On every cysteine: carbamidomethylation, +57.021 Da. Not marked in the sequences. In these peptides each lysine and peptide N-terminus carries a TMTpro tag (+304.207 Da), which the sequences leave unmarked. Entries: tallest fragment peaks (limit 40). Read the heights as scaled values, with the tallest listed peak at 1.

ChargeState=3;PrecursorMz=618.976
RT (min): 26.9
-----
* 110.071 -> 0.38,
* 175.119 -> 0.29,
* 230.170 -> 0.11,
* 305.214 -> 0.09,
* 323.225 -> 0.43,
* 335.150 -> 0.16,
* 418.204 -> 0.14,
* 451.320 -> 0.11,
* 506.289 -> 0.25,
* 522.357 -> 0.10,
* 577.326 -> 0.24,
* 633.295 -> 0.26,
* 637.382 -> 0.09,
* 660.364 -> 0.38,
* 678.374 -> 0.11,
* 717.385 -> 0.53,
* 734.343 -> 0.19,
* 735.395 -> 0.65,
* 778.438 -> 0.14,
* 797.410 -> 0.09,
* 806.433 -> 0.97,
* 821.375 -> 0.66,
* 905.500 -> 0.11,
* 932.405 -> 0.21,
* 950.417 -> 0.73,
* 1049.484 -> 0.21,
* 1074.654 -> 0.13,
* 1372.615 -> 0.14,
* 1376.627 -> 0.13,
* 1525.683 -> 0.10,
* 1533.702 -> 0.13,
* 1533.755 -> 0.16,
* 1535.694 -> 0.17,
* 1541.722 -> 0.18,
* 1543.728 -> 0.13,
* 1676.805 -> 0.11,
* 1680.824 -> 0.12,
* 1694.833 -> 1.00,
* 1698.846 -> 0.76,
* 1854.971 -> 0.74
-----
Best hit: SNATGAVESTSQAGDR [high, 99%]
Modified residues: only the fixed ones
Formula: C67[13C]7H124N22[15N]2O31
Explained intensity: 53%
Backbone bonds with an ion: 11 of 15
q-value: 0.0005
Source protein: Protein kinase C and casein kinase substrate in neurons protein 1 (Pacsin1, Q9Z0W5)
Protein positions: 326-341
Protein's organism: Rattus norvegicus
Specificity: one end was not made by the enzyme
Order taken from the database: S1-N2, S11-Q12, A13-D15
Interpreted peaks: b6 806.433, y9 950.417, y8 821.375, b5 735.395, b5-H2O 717.385, b4-H2O 660.364, y1 175.119, y6 633.295, b2 506.289, b3 577.326, y10 1049.484, y9-H2O 932.405, y7 734.343, y4 418.204, a6 778.438, b4 678.374, b7 905.500, tag ion 305.214

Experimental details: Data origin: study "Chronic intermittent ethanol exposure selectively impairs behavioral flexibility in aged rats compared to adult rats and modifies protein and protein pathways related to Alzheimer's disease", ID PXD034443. The analysed material came from Rattus norvegicus. Recorded for this sample: material: hippocampus; time: aged (70 weeks old at start); tmt mix: ethanol gavage and water gavage rats; fraction: 10. Proteolytic enzyme: trypsin. Measured on Q Exactive HF.